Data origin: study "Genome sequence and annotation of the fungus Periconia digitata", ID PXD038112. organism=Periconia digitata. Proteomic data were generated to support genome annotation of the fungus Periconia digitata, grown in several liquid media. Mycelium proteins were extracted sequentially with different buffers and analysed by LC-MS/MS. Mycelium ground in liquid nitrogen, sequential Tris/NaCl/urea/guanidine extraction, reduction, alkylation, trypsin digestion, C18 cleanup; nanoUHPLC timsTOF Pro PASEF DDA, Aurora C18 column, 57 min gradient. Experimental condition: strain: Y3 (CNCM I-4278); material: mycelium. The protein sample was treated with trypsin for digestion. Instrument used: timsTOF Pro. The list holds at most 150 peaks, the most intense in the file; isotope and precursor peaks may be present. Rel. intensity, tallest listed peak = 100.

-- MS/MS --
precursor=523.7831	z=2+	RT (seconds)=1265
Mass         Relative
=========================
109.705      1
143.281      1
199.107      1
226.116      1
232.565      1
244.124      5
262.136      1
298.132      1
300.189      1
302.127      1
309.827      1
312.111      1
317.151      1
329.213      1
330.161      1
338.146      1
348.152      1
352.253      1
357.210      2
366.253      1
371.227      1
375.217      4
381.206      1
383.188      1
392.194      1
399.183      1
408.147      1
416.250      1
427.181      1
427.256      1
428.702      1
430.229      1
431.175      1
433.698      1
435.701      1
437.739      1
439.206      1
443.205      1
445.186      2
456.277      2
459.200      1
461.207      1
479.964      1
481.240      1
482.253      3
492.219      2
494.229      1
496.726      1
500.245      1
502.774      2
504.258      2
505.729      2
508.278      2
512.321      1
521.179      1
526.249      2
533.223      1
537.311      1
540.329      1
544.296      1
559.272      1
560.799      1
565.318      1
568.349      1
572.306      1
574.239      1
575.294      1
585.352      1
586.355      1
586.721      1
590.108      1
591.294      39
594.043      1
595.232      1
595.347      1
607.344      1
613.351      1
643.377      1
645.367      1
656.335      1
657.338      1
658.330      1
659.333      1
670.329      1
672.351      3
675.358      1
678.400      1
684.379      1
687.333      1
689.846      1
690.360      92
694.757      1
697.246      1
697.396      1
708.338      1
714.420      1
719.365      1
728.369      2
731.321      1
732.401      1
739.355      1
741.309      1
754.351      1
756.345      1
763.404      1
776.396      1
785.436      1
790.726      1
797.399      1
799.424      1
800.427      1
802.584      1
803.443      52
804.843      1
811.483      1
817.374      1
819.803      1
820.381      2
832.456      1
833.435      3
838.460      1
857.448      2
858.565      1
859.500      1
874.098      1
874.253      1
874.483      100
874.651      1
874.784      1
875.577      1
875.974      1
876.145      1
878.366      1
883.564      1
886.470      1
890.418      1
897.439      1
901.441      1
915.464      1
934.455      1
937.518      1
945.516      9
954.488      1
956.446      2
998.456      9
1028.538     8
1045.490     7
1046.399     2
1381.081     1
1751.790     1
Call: TAAIVSELDK 0.99
Modified residues: none; Calculated monoisotopic mass: 1045.5655 Da; Precursor mass error: -13.3 ppm; Matched intensity: 72%; Protein: Glycine cleavage system P protein (PDIGIT_LOCUS13125, A0A9W4UR72); Protein's organism: Periconia digitata
Assigned peaks: b3-H2O 226.116, b3 244.124, y2 262.136, internal-IVS 300.189, a4 329.213, internal-SEL 330.161, b4 357.210, internal-AIVS 371.227, y3 375.217, y8²⁺ 437.739, internal-SELD 445.186, b5 456.277, y4 504.258, y5 591.294, b7 672.351, y6 690.360, b8 785.436, y7 803.443, y8-NH3 857.448, y8 874.483, y9 945.516